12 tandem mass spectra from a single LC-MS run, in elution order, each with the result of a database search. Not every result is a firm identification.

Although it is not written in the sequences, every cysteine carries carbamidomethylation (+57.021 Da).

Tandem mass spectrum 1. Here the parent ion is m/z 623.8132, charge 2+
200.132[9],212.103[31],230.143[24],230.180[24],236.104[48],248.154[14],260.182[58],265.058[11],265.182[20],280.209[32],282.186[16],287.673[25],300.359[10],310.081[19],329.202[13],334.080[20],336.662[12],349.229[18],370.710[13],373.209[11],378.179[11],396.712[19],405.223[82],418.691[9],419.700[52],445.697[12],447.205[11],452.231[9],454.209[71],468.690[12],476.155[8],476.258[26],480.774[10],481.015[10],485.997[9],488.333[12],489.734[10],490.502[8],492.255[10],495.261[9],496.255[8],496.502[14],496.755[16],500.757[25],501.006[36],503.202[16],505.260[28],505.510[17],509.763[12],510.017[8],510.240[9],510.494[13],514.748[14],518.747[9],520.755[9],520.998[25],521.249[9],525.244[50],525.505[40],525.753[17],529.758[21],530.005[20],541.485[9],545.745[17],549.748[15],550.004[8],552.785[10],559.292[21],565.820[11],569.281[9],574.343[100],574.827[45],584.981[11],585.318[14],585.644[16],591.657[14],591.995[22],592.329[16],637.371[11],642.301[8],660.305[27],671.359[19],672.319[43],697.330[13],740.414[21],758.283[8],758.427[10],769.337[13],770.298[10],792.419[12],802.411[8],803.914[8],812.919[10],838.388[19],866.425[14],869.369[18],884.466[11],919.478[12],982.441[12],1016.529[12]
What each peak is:
  265.182 y2 +NK(+4.03)
  230.180 b2 +K(+4.03)P
  770.298 b6
  869.369 b7 +V
  982.441 b8 +L
  248.154 y2-NH3
  919.478 y8-H3PO4
  1016.529 y9-H3PO4
  672.319 b6-H3PO4
  336.662 b6-H3PO4^2
  884.466 b8-H3PO4
  574.827 precursor-H3PO4^2
Matches:
1. K(+4.03)PS(+79.97)EDEVLNK(+4.03) (low)

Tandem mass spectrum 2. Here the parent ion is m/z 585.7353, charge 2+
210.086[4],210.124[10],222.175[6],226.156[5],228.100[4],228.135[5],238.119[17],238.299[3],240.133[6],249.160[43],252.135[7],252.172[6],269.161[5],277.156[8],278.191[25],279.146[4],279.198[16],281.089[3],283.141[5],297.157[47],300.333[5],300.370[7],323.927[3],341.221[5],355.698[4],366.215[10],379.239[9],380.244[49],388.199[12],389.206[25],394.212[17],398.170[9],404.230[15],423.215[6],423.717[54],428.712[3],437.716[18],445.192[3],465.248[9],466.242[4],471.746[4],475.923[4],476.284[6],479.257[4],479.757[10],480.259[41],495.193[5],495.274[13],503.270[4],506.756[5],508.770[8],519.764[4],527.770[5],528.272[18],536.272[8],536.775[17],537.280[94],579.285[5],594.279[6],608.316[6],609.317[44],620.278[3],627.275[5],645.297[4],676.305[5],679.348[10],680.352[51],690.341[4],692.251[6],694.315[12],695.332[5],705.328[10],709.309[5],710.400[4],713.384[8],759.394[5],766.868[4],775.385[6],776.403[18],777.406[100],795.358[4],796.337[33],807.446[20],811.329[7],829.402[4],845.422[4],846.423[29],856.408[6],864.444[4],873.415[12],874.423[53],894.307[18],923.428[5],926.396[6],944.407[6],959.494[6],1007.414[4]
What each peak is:
  278.191 y2 +PR(+6.02)
  445.192 y3 +S(+79.97)
  692.251 y5 +SC
  894.307 y7 +SD
  1007.414 y8 +L
  277.156 b2 +YL
  594.279 y5-H3PO4
  709.309 y6-H3PO4
  796.337 y7-H3PO4
  495.193 y8-H2O^2
  249.160 a2
Matches:
1. YLSDSCS(+79.97)PR(+6.02) (low)
2. YLSDS(+79.97)CSPR(+6.02) (very low)

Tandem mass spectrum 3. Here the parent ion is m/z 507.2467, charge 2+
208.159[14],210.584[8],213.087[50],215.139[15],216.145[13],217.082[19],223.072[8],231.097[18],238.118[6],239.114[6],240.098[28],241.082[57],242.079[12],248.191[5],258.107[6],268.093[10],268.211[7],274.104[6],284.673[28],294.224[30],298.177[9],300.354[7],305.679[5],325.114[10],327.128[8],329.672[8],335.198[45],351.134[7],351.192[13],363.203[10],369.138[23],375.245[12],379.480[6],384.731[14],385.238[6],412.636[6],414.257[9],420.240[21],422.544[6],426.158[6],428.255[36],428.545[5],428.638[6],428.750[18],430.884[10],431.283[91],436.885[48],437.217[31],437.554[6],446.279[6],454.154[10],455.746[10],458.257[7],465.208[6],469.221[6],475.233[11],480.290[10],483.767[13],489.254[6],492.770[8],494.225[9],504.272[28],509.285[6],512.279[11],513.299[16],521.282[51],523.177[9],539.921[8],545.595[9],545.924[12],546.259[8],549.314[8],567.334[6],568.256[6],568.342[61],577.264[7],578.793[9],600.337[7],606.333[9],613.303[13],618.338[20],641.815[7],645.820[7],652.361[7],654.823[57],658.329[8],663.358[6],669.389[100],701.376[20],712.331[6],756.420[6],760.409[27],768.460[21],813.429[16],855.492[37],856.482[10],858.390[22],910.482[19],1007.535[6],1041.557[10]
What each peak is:
  208.159 y2 +GK(+4.03)
  420.240 y4 +PD
  521.282 y5 +T
  618.338 y6 +P
  215.139 b2 +TL
  701.376 y7-H3PO4
  351.192 y7-H3PO4^2
  298.177 b3-H3PO4
  458.257 precursor-H3PO4^2
Matches:
1. TLT(+79.97)PTPDGK(+4.03) (medium)

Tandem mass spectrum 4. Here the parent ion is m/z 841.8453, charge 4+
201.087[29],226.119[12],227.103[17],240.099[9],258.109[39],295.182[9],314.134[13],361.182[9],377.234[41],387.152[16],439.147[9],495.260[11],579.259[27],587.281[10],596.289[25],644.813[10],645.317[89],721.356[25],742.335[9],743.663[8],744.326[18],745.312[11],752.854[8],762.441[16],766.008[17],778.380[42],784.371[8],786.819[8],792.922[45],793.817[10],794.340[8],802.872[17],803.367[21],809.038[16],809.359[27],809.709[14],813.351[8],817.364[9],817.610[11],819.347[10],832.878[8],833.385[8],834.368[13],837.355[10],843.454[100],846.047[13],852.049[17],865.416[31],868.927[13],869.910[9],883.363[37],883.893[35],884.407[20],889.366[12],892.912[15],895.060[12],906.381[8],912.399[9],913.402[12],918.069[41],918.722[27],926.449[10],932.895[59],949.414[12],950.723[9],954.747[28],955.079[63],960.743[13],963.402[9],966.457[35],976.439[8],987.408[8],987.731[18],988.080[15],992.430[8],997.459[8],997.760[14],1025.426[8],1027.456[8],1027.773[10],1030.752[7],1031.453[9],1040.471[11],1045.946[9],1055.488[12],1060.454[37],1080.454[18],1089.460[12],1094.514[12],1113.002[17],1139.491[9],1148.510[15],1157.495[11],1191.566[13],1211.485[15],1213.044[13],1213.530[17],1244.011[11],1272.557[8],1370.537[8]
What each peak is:
  377.234 y3 +PEK(+4.03)
  645.317 y10^2
  802.872 y13^2 +AED
  868.927 y14^2 +K(+4.03)
  926.449 y15^2 +D
  1055.488 y17^2 +EE
  1113.002 y18^2 +D
  742.335 y18^3
  1148.510 y19^2 +A
  766.008 y19^3
  1213.044 y20^2 +E
  809.038 y20^3
  852.049 y21^3 +E
  895.060 y22^3 +E
  950.723 y23^3 +S(+79.97)
  258.109 b3 +GEA
  387.152 b4 +E
  240.099 b3-H2O
  803.367 y13^2 13C
Matches:
1. GEAEQS(+79.97)EEEADEEDK(+4.03)AEDAR(+6.02)EEEYEPEK(+4.03) (high)
Monoisotopic mass: 3363.3494 Da | Explained intensity: 22% | Bond coverage: 14 of 27 | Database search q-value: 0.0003 | Source protein: Microtubule-associated protein 1B (MAP1B, P46821) | Protein's organism: Homo sapiens | Stretches of unproven order: G1-A3, A16-D18, A19-E25, P26-K28

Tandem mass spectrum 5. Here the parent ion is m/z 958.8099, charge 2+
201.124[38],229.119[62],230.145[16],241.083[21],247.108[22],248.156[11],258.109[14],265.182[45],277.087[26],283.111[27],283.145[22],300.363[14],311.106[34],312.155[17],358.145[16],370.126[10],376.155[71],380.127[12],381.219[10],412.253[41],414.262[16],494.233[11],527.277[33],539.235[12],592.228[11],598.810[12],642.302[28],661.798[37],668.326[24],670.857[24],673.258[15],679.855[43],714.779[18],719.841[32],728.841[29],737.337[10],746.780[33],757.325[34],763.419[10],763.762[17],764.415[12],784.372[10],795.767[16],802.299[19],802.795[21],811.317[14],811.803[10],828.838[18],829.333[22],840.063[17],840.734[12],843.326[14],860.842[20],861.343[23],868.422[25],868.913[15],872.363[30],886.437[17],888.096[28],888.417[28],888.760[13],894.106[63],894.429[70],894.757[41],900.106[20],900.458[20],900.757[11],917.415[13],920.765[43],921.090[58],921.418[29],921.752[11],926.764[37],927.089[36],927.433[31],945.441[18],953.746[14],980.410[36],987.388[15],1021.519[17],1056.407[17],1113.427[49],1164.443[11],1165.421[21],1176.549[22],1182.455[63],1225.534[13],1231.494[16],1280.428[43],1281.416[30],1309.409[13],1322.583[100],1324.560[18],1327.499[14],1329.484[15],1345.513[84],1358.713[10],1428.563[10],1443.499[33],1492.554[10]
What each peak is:
  265.182 y2 +NK(+4.03)
  412.253 y3 +F
  527.277 y4 +D
  642.302 y5 +D
  757.325 y6 +D
  872.363 y7 +D
  987.388 y8 +D
  229.119 b2 +VE
  376.155 b3 +M(+15.99)
  248.156 y2-NH3
  1056.407 y9-H3PO4
  1113.427 y10-H3PO4
  1280.428 y11-H3PO4
  1443.499 y12-H3PO4
  795.767 y13-H3PO4^2
  900.757 y14-NH3^2
  312.155 b3-CH4SO
  358.145 b3-H2O
  201.124 a2
Matches:
1. VEM(+15.99)YS(+79.97)GS(+79.97)DDDDDFNK(+4.03) (high)
Monoisotopic mass: 1915.6046 Da | Explained intensity: 24% | Bond coverage: 9 of 14 | Source protein: Eukaryotic translation initiation factor 5B (EIF5B, O60841) | Protein's organism: Homo sapiens | Stretches of unproven order: V1-E2, Y4-S7, N14-K15

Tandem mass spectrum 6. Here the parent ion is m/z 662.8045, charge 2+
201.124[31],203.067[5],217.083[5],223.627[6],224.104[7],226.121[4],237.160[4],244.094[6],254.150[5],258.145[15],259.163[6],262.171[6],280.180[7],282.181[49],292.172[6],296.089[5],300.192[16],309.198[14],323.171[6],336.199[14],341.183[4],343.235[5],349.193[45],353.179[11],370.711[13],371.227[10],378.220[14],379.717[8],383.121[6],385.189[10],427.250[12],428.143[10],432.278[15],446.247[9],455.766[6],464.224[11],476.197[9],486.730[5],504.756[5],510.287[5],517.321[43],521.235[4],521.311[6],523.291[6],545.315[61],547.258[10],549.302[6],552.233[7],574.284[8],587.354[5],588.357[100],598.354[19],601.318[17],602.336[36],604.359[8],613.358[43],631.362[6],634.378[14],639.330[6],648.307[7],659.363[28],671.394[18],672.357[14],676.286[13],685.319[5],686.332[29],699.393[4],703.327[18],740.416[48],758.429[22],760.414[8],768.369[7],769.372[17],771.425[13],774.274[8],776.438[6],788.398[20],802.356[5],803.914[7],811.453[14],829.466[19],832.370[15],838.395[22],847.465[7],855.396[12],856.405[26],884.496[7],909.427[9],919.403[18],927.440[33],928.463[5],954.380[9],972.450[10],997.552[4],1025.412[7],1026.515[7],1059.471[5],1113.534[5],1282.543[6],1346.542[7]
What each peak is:
  309.198 y2 +QR(+6.02)
  476.197 y3 +S(+79.97)
  686.332 y5 +PI
  954.380 y7 +ST(+79.97)
  1025.412 y8 +A
  201.124 b2 +LS
  300.192 b3 +V
  371.227 b4 +A
  292.172 y2-NH3
  378.220 y3-H3PO4
  588.357 y5-H3PO4
  769.372 y6-H3PO4
  385.189 y6-H3PO4^2
  856.405 y7-H3PO4
  927.440 y8-H3PO4
  464.224 y8-H3PO4^2
  1026.515 y9-H3PO4
  1113.534 y10-H3PO4
  282.181 b3-H2O
  343.235 a4
  258.145 int. SVA
Matches:
1. LSVAST(+79.97)PIS(+79.97)QR(+6.02) (high)
Monoisotopic mass: 1323.5932 Da | Explained intensity: 31% | Bond coverage: 6 of 10 | Source protein: Nucleolar and spindle-associated protein 1 (NUSAP1, Q9BXS6) | Protein's organism: Homo sapiens | Stretches of unproven order: L1-S2, S5-T6, P7-I8, Q10-R11

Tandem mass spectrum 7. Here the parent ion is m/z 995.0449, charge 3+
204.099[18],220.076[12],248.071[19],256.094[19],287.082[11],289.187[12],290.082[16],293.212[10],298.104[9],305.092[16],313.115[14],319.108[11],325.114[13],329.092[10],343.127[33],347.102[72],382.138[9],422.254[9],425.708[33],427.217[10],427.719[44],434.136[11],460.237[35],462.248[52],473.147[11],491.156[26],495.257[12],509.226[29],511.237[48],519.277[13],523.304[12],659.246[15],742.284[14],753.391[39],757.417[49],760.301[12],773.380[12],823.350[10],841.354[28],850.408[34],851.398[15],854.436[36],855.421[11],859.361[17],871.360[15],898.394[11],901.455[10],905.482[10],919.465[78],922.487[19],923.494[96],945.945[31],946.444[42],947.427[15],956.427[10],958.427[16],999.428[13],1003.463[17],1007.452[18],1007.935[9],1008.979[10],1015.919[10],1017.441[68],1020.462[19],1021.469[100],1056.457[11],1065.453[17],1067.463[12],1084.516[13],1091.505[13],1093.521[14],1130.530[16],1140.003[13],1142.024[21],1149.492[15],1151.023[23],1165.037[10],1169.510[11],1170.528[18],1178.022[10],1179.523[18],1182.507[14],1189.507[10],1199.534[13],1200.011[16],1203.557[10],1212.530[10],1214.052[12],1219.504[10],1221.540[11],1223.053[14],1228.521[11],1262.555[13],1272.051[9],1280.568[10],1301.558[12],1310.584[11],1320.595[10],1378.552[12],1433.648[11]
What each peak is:
  289.187 y3 +AAK
  519.277 y5 +TE
  753.391 y7 +PH
  1017.441 y9 +PS(+79.97)
  509.226 y9^2
  1130.530 y10 +I
  347.102 b3 +GEC
  434.136 b4 +S
  491.156 b5 +G
  659.246 b7 +PA
  760.301 b8 +T
  859.361 b9 +V
  919.465 y9-H3PO4
  999.428 y9-H2O
  460.237 y9-H3PO4^2
  329.092 b3-H2O
  473.147 b5-H2O
  742.284 b8-H2O
  841.354 b9-H2O
  319.108 a3
  287.082 int. CSG-H2O
  305.092 int. CSG
Matches:
1. GECSGPATVNNSS(+79.97)DTES(+79.97)IPS(+79.97)PHTEAAK (very low)
2. GECSGPATVNNS(+79.97)SDTES(+79.97)IPS(+79.97)PHTEAAK (very low)
3. GECSGPATVNNSSDT(+79.97)ES(+79.97)IPS(+79.97)PHTEAAK (very low)
4. GECSGPATVNNSS(+79.97)DT(+79.97)ESIPS(+79.97)PHTEAAK (very low)

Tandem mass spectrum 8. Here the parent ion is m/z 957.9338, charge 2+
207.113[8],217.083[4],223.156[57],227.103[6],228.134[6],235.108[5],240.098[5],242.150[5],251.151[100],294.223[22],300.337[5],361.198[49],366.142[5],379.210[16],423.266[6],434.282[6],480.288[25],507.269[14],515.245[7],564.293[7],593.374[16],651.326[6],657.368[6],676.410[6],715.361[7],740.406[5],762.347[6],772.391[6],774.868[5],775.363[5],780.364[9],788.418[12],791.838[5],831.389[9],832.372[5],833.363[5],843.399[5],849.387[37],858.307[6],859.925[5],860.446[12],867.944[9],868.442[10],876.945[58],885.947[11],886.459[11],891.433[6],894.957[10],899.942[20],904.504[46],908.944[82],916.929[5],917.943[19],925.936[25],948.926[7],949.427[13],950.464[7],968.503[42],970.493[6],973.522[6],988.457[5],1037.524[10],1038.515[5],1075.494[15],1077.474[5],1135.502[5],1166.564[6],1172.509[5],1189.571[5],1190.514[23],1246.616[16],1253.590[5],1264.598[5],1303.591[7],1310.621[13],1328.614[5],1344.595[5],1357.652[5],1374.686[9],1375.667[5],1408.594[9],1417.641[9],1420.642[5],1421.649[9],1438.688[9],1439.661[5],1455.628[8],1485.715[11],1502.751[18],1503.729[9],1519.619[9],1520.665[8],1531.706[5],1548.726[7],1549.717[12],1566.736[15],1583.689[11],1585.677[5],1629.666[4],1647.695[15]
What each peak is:
  294.223 y2 +LR(+6.02)
  423.266 y3 +E
  480.288 y4 +G
  593.374 y5 +I
  740.406 y6 +M(+15.99)
  968.503 y8 +PM
  1135.502 y9 +S(+79.97)
  1408.594 y12 +GSE
  251.151 b2 +HL
  379.210 b3 +Q
  507.269 b4 +Q
  564.293 b5 +G
  651.326 b6 +S
  780.364 b7 +E
  676.410 y6-CH4SO
  904.504 y8-CH4SO
  1037.524 y9-H3PO4
  1166.564 y10-H3PO4
  1253.590 y11-H3PO4
  1310.621 y12-H3PO4
  1344.595 y12-CH4SO
  1438.688 y13-H3PO4
  1519.619 y13-NH3
  1566.736 y14-H3PO4
  1647.695 y14-NH3
  361.198 b3-H2O
  762.347 b7-H2O
  849.387 b8-H3PO4
  1077.474 b10-H3PO4
  223.156 a2
  908.944 precursor-H3PO4^2
  925.936 precursor-CH4SO^2
  948.926 precursor-H2O^2
  949.427 precursor-NH3^2
  217.083 int. SE
  242.150 int. LQ
Matches:
1. HLQQGSES(+79.97)PMM(+15.99)IGELR(+6.02) (fairly high)
2. HLQQGSES(+79.97)PM(+15.99)MIGELR(+6.02) (very low)
Monoisotopic mass: 1913.8472 Da | Explained intensity: 56% | Bond coverage: 12 of 15 | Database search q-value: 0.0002 | Source protein: Ubiquitin carboxyl-terminal hydrolase 24 (USP24, Q9UPU5) | Protein's organism: Homo sapiens | Stretches of unproven order: H1-L2, P9-M10, L15-R16

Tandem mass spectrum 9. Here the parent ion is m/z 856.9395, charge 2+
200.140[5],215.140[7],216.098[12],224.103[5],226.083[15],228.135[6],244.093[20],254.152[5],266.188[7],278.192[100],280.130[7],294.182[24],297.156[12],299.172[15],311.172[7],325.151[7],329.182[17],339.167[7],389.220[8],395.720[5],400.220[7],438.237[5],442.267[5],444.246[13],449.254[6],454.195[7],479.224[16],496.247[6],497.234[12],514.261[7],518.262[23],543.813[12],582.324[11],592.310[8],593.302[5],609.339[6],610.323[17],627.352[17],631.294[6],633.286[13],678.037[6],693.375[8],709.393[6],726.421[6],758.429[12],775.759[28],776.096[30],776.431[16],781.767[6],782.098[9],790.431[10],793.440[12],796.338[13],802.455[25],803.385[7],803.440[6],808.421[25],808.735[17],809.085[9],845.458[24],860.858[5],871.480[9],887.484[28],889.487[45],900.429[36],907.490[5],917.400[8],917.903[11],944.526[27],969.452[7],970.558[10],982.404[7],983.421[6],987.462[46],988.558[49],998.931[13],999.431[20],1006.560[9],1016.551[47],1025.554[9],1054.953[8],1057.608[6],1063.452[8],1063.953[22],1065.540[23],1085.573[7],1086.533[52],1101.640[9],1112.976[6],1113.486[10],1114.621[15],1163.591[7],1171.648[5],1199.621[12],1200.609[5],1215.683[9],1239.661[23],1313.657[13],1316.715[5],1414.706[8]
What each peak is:
  278.192 y2 +PR(+6.02)
  631.294 y5 +ATT(+79.97)
  900.429 y8 +PTA
  987.462 y9 +S
  1086.533 y10 +V
  1199.621 y11 +I
  1313.657 y12 +N
  1414.706 y13 +T
  299.172 b3 +GQL
  400.220 b4 +T
  514.261 b5 +N
  627.352 b6 +I
  726.421 b7 +V
  802.455 y8-H3PO4
  889.487 y9-H3PO4
  969.452 y9-H2O
  988.558 y10-H3PO4
  1101.640 y11-H3PO4
  1215.683 y12-H3PO4
  497.234 b5-NH3
  609.339 b6-H2O
  610.323 b6-NH3
  709.393 b7-NH3
  311.172 int. LTN-H2O
  329.182 int. LTN
  442.267 int. LTNI
Matches:
1. GQLTNIVSPTAATT(+79.97)PR(+6.02) (fairly high)
2. GQLTNIVSPTAAT(+79.97)TPR(+6.02) (very low)
Monoisotopic mass: 1711.8601 Da | Explained intensity: 38% | Bond coverage: 8 of 15 | Source protein: Neuron navigator 1 (NAV1, Q8NEY1) | Protein's organism: Homo sapiens | Stretches of unproven order: G1-L3, P9-A11, A12-T14, P15-R16

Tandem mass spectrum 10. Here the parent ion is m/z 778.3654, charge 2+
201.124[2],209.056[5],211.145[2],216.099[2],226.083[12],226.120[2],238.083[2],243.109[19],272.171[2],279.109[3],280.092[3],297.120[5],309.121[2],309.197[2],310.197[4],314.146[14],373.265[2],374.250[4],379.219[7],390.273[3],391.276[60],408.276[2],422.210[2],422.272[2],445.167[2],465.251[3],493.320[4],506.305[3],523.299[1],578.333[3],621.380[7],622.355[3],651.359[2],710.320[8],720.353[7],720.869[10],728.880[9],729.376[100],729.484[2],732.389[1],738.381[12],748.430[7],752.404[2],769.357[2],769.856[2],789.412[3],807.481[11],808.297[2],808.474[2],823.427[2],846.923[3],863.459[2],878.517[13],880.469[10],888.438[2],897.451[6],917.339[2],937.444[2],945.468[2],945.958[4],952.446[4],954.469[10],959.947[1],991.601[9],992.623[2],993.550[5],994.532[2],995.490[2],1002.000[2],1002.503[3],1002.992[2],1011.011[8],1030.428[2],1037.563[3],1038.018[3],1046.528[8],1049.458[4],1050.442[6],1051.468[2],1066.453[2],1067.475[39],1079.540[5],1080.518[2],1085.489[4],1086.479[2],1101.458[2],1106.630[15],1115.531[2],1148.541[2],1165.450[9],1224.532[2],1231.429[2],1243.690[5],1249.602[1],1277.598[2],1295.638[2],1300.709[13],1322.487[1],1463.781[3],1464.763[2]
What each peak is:
  391.276 y3 +PLR(+6.02)
  506.305 y4 +D
  748.430 y6 +LE
  863.459 y7 +D
  1079.540 y9 +SE
  310.197 b2 +R(+6.02)F
  808.297 b6
  1165.450 b9 +LED
  373.265 y3-H2O
  374.250 y3-NH3
  1148.541 y10-H3PO4
  1295.638 y11-H3PO4
  379.219 b3-H3PO4
  710.320 b6-H3PO4
  952.446 b8-H3PO4
  1067.475 b9-H3PO4
  1277.598 b11-H3PO4
  729.376 precursor-H3PO4^2
  769.357 precursor-H2O^2
  769.856 precursor-NH3^2
  211.145 int. PL
Matches:
1. R(+6.02)FS(+79.97)SEDLEDPLR(+6.02) (fairly high)
Monoisotopic mass: 1554.7118 Da | Explained intensity: 44% | Bond coverage: 6 of 11 | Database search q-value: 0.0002 | Source protein: Fas-binding factor 1 (FBF1, Q8TES7) | Protein's organism: Homo sapiens | Stretches of unproven order: R1-F2, S4-E5, L7-E8, P10-R12

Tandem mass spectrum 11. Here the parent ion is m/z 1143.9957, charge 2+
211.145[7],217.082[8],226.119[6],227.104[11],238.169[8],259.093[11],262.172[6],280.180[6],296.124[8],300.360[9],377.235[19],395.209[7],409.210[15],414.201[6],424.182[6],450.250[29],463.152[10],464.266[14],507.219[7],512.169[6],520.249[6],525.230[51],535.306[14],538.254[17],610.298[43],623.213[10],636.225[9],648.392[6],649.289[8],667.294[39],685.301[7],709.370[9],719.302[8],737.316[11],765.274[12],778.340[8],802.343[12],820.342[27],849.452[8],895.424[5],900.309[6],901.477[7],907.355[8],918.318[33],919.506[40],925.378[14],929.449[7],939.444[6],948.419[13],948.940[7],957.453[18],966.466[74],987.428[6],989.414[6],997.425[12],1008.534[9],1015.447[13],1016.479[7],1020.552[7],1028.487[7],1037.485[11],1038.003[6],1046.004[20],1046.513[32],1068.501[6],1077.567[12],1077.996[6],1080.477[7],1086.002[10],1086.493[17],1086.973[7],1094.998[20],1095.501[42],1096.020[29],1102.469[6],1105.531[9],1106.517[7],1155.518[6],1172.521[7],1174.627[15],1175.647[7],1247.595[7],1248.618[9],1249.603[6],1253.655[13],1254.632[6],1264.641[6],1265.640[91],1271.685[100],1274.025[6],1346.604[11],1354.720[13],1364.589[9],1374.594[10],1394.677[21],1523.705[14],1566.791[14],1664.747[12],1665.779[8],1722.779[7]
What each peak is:
  280.180 y2 +EK(+4.03)
  395.209 y3 +D
  610.298 y5 +SQ
  709.370 y6 +V
  919.506 y8 +PL
  1020.552 y9 +T
  1077.567 y10 +G
  1174.627 y11 +P
  1271.685 y12 +P
  1664.747 y15 +PDT(+79.97)
  623.213 b5
  262.172 y2-H2O
  901.477 y8-H2O
  1253.655 y12-H2O
  1254.632 y12-NH3
  1354.720 y13-H3PO4
  1566.791 y15-H3PO4
  525.230 b5-H3PO4
  737.316 b7-H3PO4
  918.318 b8-H3PO4
  1094.998 precursor-H3PO4^2
  1095.501 precursor-H3PO4^2 13C
Matches:
1. T(+79.97)PESQPDT(+79.97)PPGTPLVSQDEK(+4.03) (fairly high)
2. TPES(+79.97)QPDT(+79.97)PPGTPLVSQDEK(+4.03) (very low)
Monoisotopic mass: 2285.9644 Da | Explained intensity: 33% | Bond coverage: 10 of 19 | Source protein: Bifunctional polynucleotide phosphatase/kinase (PNKP, Q96T60) | Protein's organism: Homo sapiens | Stretches of unproven order: T1-Q5, P6-T8, P13-L14, S16-Q17, E19-K20

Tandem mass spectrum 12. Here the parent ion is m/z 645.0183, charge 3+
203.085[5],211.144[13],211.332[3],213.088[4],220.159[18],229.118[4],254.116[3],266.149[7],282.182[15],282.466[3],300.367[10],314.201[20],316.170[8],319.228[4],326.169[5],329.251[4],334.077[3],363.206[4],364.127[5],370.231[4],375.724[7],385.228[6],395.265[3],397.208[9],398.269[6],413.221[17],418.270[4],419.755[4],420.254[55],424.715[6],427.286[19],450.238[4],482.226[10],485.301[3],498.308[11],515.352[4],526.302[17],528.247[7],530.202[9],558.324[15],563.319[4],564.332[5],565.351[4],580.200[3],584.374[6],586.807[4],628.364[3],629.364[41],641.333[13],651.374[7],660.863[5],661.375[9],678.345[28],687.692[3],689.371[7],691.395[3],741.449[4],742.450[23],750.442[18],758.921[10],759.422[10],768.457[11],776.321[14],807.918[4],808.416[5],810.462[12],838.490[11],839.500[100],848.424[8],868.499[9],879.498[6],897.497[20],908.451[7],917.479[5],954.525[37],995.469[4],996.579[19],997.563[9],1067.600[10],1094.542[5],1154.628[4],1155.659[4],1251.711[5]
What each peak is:
  314.201 y2 +YK(+4.03)
  427.286 y3 +L
  558.324 y4 +M
  629.364 y5 +A
  742.450 y6 +L
  839.500 y7 +P
  420.254 y7^2
  954.525 y8 +D
  1067.600 y9 +L
  1154.628 y10 +S
  1251.711 y11 +P
  807.918 y14^2 +PVS(+79.97)
  917.479 y16^2 +SK(+4.03)
  319.228 b3 +VSK(+4.03)
  515.352 b5 +PV
  1094.542 b10
  660.863 y12-H3PO4^2
  758.921 y14-H3PO4^2
  868.499 y16-H3PO4^2
  398.269 b4-H2O
  584.374 b6-H3PO4
  768.457 b8-H3PO4
  848.424 b8-H2O
  424.715 b8-H2O^2
  996.579 b10-H3PO4
  203.085 int. AM
  211.144 int. PL
  213.088 int. DP
  220.159 int. SK(+4.03)
  229.118 int. LD
  282.182 int. PLA
  316.170 int. LAM
  326.169 int. LDP
  329.251 int. K(+4.03)PV
  364.127 int. PVS(+79.97)
  397.208 int. DPLA
  413.221 int. PLAM
  526.302 int. PLAML
  689.371 int. PLAMLY
  759.422 y14-H3PO4^2 13C
  808.416 y14^2 13C
Matches:
1. VSK(+4.03)PVS(+79.97)PSLDPLAMLYK(+4.03) (high)
Monoisotopic mass: 1932.0283 Da | Explained intensity: 66% | Bond coverage: 13 of 16 | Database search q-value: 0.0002 | Source protein: Teashirt homolog 1 (TSHZ1, Q6ZSZ6) | Protein's organism: Homo sapiens | Stretches of unproven order: S2-K3, P4-V5, Y16-K17

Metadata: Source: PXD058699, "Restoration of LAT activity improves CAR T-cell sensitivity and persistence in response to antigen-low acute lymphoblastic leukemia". Taxon: Homo sapiens. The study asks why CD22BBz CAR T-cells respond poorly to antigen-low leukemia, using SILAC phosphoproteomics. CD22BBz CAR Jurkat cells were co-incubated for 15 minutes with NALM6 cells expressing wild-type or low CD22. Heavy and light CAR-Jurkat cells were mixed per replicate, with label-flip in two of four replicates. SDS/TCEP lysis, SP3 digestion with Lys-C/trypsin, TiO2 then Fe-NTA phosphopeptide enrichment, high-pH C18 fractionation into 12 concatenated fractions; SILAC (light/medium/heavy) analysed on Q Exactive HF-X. Recorded for this sample: strain: Jurkat (CD22BBz CAR clone) co-incubated with NALM6; material: cells; time: 15 min co-incubation; extract: phosphopeptides (TiO2 and Fe-NTA enrichment); fraction: high pH fraction 6. Digestion was done with trypsin. Measured on Q Exactive HF-X (HCD).